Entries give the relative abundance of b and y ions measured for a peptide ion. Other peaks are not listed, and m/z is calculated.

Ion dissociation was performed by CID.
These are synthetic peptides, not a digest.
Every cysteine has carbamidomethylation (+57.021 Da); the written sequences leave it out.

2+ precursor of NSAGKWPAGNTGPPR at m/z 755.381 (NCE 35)
273.119 5 b3
330.141 5 b4
369.224 3 y3
371.188 2 b7++
426.246 3 y4
458.236 8 b5
492.238 1 b10++
527.294 4 y5
571.273 2 b12++
590.815 5 y11++
619.799 13 b13++
641.337 3 y6
644.315 34 b6
654.844 6 y13++
668.326 2 b14++
698.358 15 y7
741.368 2 b7
769.395 3 y8
812.405 3 b8
866.448 100 y9
869.426 1 b9
983.469 2 b10
1052.527 44 y10
1084.517 2 b11
1141.538 2 b12
1180.622 2 y11
1237.644 5 y12
1238.591 3 b13
1308.681 1 y13
1335.644 2 b14

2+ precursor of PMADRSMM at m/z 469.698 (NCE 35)
150.058 4 y1
229.101 20 b2
281.099 2 y2
286.136 2 b5++
300.138 4 b3
329.652 5 b6++
395.173 19 b7++
415.165 5 b4
421.172 2 y7++
524.232 8 y4
571.266 3 b5
639.259 12 y5
658.298 3 b6
710.296 100 y6
789.338 13 b7
841.336 26 y7

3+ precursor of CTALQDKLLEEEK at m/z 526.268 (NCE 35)
262.086 8 b2
276.155 10 y2
324.166 2 y5++
333.123 5 b3
380.708 2 y6++
405.198 5 y3
409.197 1 b7++
444.755 8 y7++
446.207 4 b4
465.739 4 b8++
502.269 7 y8++
534.241 10 y4
566.298 8 y9++
574.265 3 b5
586.803 2 b10++
622.840 26 y10++
647.325 16 y5
651.324 8 b11++
658.359 100 y11++
689.292 7 b6
708.883 22 y12++
715.845 3 b12++
760.409 9 y6
817.387 4 b7
930.471 3 b8

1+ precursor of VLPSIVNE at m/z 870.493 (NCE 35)
397.245 9 b4
474.256 1 y4
510.329 7 b5
609.397 23 b6
658.341 100 y6
723.440 9 b7
771.425 1 y7